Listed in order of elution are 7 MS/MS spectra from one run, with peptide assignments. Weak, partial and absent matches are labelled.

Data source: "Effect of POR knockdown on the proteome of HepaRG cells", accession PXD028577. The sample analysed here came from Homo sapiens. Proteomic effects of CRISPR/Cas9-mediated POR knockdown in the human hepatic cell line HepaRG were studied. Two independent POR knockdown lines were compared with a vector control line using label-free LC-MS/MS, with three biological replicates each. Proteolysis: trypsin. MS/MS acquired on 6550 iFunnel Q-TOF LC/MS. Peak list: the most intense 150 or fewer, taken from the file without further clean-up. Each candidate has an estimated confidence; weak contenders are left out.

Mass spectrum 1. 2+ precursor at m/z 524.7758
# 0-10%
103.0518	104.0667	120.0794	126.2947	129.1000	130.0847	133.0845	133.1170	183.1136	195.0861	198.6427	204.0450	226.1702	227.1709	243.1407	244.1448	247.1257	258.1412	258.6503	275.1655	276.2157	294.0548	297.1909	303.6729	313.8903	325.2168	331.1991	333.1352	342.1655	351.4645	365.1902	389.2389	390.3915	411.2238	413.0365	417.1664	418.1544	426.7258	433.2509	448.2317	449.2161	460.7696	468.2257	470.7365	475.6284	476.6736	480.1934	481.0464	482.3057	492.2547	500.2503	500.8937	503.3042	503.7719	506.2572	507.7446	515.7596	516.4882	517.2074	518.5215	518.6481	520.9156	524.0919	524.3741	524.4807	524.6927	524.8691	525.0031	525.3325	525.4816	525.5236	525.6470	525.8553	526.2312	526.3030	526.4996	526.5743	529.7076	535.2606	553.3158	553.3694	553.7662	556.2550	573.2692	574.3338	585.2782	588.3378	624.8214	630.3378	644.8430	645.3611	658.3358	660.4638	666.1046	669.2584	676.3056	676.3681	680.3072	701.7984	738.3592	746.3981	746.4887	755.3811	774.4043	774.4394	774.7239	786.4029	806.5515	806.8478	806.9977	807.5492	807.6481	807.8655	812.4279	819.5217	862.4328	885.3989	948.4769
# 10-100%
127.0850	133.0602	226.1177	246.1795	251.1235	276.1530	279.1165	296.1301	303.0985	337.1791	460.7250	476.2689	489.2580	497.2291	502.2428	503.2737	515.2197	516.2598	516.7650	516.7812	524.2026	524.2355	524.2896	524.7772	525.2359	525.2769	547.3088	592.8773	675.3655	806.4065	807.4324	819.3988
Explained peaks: y1-NH3 = 130.0847 | b2-NH3 = 226.1177 | b2 = 243.1407 | y2-H2O = 258.1412 | y2 = 276.1530 | y3 = 389.2389 | y4 = 476.2689 | y8²⁺ = 489.2580 | b4 = 502.2428 | prec-NH3²⁺ = 516.2598 | prec-NH3²⁺ iso1 = 516.7650 | prec²⁺ = 524.7772 | y5 = 547.3088 | b5-NH3 = 556.2550 | b5 = 573.2692 | y6-NH3 = 658.3358 | y6 = 675.3655 | y6 iso1 = 676.3681 | b7-H2O = 755.3811 | y7 = 806.4065 | b8-NH3 = 885.3989
Sequences that fit:
* AK(carb)MQASIEK	80%
* (carb)-AKMQASIEK	10%
The peaks do not settle the modification site.
Measured neutral mass: 1047.537 Da

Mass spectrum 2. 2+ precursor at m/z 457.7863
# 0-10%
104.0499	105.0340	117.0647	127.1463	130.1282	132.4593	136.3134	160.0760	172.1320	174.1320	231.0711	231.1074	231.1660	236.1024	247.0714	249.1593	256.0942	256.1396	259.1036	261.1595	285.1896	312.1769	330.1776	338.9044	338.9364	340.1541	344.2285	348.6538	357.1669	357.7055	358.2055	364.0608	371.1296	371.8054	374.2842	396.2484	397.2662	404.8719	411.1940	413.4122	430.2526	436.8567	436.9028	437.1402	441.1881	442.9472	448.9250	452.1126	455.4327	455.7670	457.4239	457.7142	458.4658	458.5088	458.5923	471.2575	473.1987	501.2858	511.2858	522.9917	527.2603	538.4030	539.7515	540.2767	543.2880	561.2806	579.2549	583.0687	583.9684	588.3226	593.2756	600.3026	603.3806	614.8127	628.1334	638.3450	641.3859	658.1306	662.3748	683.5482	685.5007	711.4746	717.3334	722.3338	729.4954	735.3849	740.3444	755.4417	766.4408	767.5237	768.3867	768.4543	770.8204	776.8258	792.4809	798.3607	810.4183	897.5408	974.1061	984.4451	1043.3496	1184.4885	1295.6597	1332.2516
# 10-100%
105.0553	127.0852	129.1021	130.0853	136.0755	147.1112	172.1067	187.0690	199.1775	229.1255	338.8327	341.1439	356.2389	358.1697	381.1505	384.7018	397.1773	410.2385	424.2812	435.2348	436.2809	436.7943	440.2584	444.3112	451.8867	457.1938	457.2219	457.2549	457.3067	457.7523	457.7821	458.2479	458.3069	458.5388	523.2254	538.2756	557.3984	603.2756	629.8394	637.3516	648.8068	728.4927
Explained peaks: y1-H2O = 129.1021 | y1-NH3 = 130.0853 | y1 = 147.1112 | b2 = 187.0690 | a3 = 330.1776 | b3-H2O = 340.1541 | b3-NH3 = 341.1439 | y6-NH3²⁺ = 356.2389 | b3 = 358.1697 | y4 = 444.3112 | prec²⁺ = 457.7821 | b4 = 471.2575 | y5 = 557.3984 | b6-H2O = 637.3516 | b6-NH3 = 638.3450 | y6-NH3 = 711.4746 | y6 = 728.4927 | y6 iso1 = 729.4954 | b7 = 768.4543
Sequences that fit:
* DAK(carb)LALIK	45%
* DAK(carb)IALIK	45%
I/L variants: identical fragment masses.
Measured neutral mass: 913.558 Da

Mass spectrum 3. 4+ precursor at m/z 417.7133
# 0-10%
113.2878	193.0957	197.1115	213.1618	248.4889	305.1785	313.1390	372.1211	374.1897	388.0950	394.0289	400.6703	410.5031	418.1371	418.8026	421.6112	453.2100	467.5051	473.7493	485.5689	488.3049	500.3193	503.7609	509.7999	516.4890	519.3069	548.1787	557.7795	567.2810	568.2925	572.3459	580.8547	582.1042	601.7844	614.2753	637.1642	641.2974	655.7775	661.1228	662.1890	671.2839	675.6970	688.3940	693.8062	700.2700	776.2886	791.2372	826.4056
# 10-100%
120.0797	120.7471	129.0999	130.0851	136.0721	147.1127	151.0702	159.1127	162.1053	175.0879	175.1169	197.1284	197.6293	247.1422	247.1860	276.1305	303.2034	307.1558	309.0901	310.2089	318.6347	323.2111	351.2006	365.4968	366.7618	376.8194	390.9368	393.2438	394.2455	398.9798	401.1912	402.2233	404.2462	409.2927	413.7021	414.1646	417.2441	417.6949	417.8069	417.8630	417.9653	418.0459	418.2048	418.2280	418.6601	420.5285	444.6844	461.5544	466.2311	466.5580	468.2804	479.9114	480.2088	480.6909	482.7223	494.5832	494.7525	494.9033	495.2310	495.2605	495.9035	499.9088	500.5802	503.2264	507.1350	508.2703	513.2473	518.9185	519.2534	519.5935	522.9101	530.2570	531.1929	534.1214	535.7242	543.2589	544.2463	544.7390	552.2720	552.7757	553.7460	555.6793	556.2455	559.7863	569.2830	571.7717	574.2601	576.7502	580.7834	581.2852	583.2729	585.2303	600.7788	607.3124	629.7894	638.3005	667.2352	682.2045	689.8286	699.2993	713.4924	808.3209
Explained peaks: immonium F = 120.0797 | y1-NH3 = 130.0851 | y1 = 147.1127 | y3²⁺ = 197.1284 | b4-H2O = 351.2006 | y3 = 393.2438 | y8²⁺ = 444.6844 | b5 = 468.2804 | y9²⁺ = 480.2088 | y4 = 508.2703 | y10-NH3²⁺ = 535.7242 | y10²⁺ = 544.2463 | y11²⁺ = 600.7788 | y12-H2O²⁺ = 641.2974 | y13-H2O²⁺ = 689.8286 | y6-H2O = 700.2700
Sequences that fit:
* LGTPVLQALGDGDFVK, carrying a calcium ion in place of two protons (+37.947 Da) at an undetermined site	40%
Measured neutral mass: 1666.824 Da

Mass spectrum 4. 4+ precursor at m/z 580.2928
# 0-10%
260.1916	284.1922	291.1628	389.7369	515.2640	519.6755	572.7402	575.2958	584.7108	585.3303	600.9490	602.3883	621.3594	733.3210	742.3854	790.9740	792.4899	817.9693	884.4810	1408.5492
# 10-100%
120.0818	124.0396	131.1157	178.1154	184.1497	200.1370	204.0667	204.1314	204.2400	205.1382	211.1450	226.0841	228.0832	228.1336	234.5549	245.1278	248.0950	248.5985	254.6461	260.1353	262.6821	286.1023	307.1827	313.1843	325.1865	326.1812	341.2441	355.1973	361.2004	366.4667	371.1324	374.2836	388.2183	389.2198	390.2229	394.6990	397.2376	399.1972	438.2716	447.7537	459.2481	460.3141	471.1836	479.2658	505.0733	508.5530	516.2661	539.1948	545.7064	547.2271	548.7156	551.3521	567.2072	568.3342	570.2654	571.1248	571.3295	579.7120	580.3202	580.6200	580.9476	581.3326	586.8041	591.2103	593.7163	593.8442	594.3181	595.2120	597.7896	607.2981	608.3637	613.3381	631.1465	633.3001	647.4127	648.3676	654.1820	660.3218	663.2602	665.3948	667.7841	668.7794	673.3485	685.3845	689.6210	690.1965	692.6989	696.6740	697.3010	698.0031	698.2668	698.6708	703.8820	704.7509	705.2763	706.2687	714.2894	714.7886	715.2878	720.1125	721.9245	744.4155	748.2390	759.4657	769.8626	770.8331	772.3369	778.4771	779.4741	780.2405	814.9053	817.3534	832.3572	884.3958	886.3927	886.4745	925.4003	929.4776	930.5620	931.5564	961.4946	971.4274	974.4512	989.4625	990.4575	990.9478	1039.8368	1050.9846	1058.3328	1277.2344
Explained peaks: a2 = 200.1370 | y2 = 204.1314 | b2 = 228.1336 | y3 = 291.1628 | y4 = 388.2183 | y4 iso1 = 389.2198 | b4 = 438.2716 | b5 = 551.3521 | y10-H2O²⁺ = 584.7108 | y10²⁺ = 593.7163 | b6-NH3 = 648.3676 | b6 = 665.3948 | y13²⁺ = 714.2894 | y13²⁺ iso1 = 714.7886 | y13²⁺ iso2 = 715.2878 | y14²⁺ = 770.8331 | b7 = 778.4771 | b7 iso1 = 779.4741 | y16²⁺ = 884.3958 | b9-H2O = 930.5620 | b9-NH3 = 931.5564 | y18²⁺ = 989.4625
Sequences that fit:
* LNLPINIIGLAPLC(cam)ENM(ox)PSGK with a calcium ion in place of two protons (+37.947 Da); the site is not settled	35%
Measured neutral mass: 2317.142 Da

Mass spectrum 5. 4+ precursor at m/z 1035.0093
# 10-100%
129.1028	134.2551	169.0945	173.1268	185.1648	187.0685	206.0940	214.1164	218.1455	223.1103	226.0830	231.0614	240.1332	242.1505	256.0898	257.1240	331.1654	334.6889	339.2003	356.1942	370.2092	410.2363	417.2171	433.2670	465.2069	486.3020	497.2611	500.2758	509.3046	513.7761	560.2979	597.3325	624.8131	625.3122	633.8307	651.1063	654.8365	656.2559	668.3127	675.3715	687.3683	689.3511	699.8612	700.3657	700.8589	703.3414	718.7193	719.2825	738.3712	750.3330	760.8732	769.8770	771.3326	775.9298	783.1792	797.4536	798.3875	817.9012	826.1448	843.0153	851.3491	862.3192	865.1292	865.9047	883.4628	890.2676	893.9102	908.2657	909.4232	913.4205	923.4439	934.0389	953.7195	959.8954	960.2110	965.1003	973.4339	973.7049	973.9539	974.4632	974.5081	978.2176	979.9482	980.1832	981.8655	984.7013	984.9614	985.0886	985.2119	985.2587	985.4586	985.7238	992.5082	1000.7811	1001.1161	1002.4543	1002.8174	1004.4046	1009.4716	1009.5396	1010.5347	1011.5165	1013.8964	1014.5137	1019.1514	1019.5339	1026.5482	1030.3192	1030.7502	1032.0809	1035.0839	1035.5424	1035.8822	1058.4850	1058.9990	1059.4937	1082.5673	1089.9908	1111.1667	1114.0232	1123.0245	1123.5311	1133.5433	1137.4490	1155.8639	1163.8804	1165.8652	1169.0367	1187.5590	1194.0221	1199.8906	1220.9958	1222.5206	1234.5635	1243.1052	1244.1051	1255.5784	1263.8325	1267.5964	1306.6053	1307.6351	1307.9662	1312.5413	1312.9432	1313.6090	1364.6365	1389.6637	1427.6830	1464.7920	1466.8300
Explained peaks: y1-H2O = 129.1028 | y2 = 218.1455 | b2-NH3 = 226.0830 | b3 = 356.1942 | b5 = 597.3325 | y12²⁺ = 700.3657 | y15²⁺ = 865.9047 | y16²⁺ = 909.4232 | y17²⁺ = 973.9539 | y17²⁺ iso1 = 974.4632 | b10-NH3 = 992.5082 | y18²⁺ = 1002.4543 | b10 = 1009.5396 | b10 iso1 = 1010.5347 | prec-NH3⁴⁺ = 1030.7502 | y19²⁺ = 1058.9990 | y19²⁺ iso1 = 1059.4937 | y20-H2O²⁺ = 1114.0232 | y20²⁺ = 1123.0245 | y20²⁺ iso1 = 1123.5311 | y32³⁺ = 1133.5433 | y26-H2O²⁺ = 1427.6830
Sequences that fit:
* QNLLQAAGNVGQASGELLQQIGESDTDPHFQ(deam)DALMQLAK	15%
* QNLLQAAGNVGQASGELLQQIGESDTDPHFQDALMQ(deam)LAK	10%
The peaks do not settle the modification site.
Measured neutral mass: 4136.008 Da

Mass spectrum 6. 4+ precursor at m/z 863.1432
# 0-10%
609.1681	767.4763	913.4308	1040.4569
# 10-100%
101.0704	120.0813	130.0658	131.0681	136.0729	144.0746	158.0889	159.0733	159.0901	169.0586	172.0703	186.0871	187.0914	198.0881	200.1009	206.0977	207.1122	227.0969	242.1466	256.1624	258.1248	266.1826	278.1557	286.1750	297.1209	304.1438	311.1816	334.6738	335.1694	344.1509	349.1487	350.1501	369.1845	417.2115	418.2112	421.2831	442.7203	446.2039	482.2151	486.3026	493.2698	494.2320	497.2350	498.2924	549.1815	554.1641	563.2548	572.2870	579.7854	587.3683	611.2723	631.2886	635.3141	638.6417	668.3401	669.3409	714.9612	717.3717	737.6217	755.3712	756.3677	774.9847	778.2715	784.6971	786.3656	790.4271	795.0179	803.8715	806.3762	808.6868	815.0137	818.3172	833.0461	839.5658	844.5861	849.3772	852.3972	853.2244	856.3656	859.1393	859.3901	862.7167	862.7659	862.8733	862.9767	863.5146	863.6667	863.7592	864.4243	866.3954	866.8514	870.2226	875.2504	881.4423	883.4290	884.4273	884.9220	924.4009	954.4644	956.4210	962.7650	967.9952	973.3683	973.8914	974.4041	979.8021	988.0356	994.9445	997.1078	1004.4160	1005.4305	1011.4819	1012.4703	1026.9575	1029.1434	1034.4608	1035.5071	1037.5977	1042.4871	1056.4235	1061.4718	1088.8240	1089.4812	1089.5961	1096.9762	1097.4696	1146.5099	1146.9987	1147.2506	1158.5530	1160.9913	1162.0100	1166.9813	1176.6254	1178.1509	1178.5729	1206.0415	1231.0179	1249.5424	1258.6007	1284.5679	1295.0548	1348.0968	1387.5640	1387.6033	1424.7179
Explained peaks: immonium Q = 101.0704 | immonium F = 120.0813 | immonium Y = 136.0729 | a2 = 158.0889 | immonium W = 159.0901 | b2-NH3 = 169.0586 | b2 = 186.0871 | b2 iso1 = 187.0914 | y6²⁺ = 334.6738 | b3 = 349.1487 | y7-H2O²⁺ = 369.1845 | y10-H2O²⁺ = 497.2350 | y11²⁺ = 579.7854 | y6 = 668.3401 | y6 iso1 = 669.3409 | y7 = 755.3712 | y7 iso1 = 756.3677 | y8-NH3 = 866.3954 | y8 = 883.4290 | y8 iso1 = 884.4273 | y9 = 954.4644 | y17²⁺ = 973.8914 | y10 = 1011.4819 | y11 = 1158.5530 | y20²⁺ = 1166.9813 | y22²⁺ = 1231.0179 | y23²⁺ = 1295.0548
Sequences that fit:
* ANYLSQALQAGTVWVNC(cam)YDVFGAQSPFGGYK with a calcium ion in place of two protons (+37.947 Da) (unlocalised)	40%
Measured neutral mass: 3448.544 Da

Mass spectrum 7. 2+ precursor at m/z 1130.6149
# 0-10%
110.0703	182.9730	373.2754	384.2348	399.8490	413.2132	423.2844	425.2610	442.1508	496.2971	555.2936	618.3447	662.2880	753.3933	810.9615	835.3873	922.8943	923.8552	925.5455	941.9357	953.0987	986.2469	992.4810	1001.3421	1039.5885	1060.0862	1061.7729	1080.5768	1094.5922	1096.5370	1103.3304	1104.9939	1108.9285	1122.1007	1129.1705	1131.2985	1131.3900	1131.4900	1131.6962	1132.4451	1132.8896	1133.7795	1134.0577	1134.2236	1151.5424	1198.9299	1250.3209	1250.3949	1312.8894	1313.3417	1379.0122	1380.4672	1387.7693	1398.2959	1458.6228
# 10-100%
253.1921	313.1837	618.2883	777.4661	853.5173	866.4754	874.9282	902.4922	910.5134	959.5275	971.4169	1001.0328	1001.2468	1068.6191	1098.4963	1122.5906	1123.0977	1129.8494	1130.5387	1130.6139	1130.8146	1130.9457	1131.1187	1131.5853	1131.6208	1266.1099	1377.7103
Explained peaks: -
Sequences that fit: no confident match
Measured neutral mass: 2259.215 Da